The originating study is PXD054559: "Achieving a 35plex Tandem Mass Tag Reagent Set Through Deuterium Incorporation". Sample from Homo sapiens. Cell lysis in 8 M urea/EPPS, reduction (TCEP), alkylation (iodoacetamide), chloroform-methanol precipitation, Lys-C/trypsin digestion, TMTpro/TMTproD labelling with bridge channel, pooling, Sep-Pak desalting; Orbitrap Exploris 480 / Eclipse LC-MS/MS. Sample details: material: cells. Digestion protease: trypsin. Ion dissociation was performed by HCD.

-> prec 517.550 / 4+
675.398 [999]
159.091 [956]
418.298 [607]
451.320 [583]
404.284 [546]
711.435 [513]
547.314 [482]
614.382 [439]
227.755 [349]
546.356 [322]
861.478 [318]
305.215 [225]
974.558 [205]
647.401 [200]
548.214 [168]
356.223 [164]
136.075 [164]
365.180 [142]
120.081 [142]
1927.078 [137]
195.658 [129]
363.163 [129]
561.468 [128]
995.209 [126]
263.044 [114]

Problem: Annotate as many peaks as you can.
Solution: y1 (451.320), y2 (614.382), y3 (711.435), y3^2 (356.223), y7^2 (547.314), b1 (418.298), b2 (546.356), b3 (675.398), b4 (861.478), b5 (974.558), a3 (647.401), immonium Y (136.075), immonium W (159.091), tag ion (305.215)

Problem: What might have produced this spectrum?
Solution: [TMTpro]-IQEWIPPSTPYK[TMTpro]
P(correct): 0.99
Could also be: none